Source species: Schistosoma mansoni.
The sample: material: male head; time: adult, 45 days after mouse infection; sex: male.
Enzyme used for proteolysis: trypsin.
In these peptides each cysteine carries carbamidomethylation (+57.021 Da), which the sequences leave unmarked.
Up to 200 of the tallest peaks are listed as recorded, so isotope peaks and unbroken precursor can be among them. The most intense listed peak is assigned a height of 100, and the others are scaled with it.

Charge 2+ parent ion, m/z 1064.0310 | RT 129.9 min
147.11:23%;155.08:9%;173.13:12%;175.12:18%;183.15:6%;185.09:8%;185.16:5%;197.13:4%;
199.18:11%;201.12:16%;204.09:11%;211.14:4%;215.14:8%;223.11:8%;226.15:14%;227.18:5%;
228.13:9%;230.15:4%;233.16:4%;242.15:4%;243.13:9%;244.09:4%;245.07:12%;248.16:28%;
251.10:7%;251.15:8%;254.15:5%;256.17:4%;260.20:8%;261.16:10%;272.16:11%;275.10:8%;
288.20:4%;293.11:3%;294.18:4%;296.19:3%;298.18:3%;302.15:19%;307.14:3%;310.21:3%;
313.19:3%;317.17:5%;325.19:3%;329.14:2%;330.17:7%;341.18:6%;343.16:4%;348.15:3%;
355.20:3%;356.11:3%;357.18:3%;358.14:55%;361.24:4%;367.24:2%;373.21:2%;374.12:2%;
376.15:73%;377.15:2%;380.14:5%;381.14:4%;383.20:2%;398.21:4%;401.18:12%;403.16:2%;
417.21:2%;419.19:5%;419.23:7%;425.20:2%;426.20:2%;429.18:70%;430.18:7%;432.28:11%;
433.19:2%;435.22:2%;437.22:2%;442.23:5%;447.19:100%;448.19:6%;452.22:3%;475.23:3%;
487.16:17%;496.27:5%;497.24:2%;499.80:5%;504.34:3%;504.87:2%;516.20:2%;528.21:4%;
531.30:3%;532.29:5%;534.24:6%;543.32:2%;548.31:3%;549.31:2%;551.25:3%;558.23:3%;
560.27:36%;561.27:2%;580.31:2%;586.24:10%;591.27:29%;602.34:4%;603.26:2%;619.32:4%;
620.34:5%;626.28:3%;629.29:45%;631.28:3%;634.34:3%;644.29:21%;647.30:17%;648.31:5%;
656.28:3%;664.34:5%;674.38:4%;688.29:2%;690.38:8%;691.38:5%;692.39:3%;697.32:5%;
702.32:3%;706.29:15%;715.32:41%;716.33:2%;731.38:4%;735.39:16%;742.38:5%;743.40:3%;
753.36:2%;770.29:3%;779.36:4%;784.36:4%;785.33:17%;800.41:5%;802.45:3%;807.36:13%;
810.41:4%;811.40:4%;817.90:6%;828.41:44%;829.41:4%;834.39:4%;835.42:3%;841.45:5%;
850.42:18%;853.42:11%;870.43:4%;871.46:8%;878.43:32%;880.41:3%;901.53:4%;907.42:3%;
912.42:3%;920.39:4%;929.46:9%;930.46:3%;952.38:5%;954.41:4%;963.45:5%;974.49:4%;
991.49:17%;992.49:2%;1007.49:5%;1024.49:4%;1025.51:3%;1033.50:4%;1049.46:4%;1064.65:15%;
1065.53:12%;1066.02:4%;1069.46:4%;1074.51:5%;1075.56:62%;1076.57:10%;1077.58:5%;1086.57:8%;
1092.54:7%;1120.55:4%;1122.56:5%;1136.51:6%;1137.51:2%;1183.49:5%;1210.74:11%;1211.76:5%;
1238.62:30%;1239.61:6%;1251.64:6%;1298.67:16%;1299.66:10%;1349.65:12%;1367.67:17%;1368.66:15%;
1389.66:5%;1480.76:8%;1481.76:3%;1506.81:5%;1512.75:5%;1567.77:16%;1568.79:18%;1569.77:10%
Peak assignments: 147.11 = y1 +K; 248.16 = y2 +T; 361.24 = y3 +I; 432.28 = y4 +A; 634.34 = y6 +SD; 735.39 = y7 +T; 850.42 = y8 +D; 1075.56 = y10 +PK; 1238.62 = y11 +Y; 1367.67 = y12 +E; 1480.76 = y13 +I; 1567.77 = y14 +S; 275.10 = b2 +(-17.03)-QY; 376.15 = b3 +T; 447.19 = b4 +A; 560.27 = b5 +L; 647.30 = b6 +S; 230.15 = y2-H2O; 1349.65 = y12-H2O; 358.14 = b3-H2O; 429.18 = b4-H2O; 629.29 = b6-H2O; 742.38 = b7-H2O; 348.15 = a3; 173.13 = int LS-CO; 197.13 = int IT-H2O; 201.12 = int LS; 215.14 = int IT; 226.15 = int PK; 243.13 = int IE; 254.15 = int ALS-H2O; 272.16 = int ALS; 293.11 = int EY; 330.17 = int SIE; 341.18 = int PKD; 373.21 = int TALS; 442.23 = int PKDT; 644.29 = int PKDTSD; 377.15 = b3 iso1; 430.18 = b4-H2O iso1; 448.19 = b4 iso1; 561.27 = b5 iso1; 648.31 = b6 iso1; 1481.76 = y13 iso1
Interpretation: (-17.03)-QYTALSIEYPKDTSDAITK
Confidence in the match: 99%
Modified residues: cyclisation to pyroglutamate on the N-terminus
Elemental formula: C95H147N21O34
Intensity explained: 45%
Source protein: ATP synthase subunit d, mitochondrial (G4LYX7)
Residues: 73-91
Organism: Schistosoma mansoni
Observed mass: 2126.047 Da
Order taken from the database: Q1-Y2, P10-K11, S14-D15